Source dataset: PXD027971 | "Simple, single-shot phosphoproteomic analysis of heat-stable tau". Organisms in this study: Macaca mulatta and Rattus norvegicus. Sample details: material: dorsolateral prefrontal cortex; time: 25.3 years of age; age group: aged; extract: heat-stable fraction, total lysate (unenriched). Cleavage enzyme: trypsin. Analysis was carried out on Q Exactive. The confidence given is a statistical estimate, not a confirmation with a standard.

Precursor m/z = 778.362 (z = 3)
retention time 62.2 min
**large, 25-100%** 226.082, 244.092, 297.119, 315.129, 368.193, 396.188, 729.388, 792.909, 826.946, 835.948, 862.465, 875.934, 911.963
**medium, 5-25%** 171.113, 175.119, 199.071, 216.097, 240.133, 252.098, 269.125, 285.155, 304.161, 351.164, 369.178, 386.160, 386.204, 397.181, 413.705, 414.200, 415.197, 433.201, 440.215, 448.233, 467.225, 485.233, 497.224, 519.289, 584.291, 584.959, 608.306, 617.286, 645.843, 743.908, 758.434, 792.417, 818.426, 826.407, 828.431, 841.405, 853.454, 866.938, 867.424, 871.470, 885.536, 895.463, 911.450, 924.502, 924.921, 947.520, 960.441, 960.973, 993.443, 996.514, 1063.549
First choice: ENAVAPS(+79.97)PVRAPAPS(+79.97)PAKEER 0.99
Mods: phosphorylation on S7 and phosphorylation on S15
Calculated mass: 2332.0614 Da
Intensity explained: 52%
Bond coverage: 9 of 20
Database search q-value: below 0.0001
Measured neutral mass: 2332.064 Da
Stretches of unproven order: E1-N2, P6-A13, P14-S15, P16-K18
Assigned peaks: 171.113 = int AV; 175.119 = y1; 216.097 = a2; 226.082 = b2-H2O; 240.133 = int APA; 244.092 = b2; 285.155 = int NAV; 297.119 = b3-H2O; 304.161 = y2; 315.129 = b3; 386.204 = a4; 396.188 = b4-H2O; 414.200 = b4; 415.197 = y3-H2O; 433.201 = y3; 448.233 = y8-H3PO4^2+; 467.225 = b5-H2O; 485.233 = b5; 497.224 = y8^2+; 645.843 = y12-H3PO4^2+; 729.388 = y6; 743.908 = y14-H3PO4^2+; 875.934 = y16-H3PO4^2+; 895.463 = y8-H3PO4; 911.450 = y17-H3PO4^2+; 924.921 = y16^2+; 960.441 = y17^2+; 993.443 = y8; 996.514 = y19-H3PO4^2+; 1063.549 = y10-H3PO4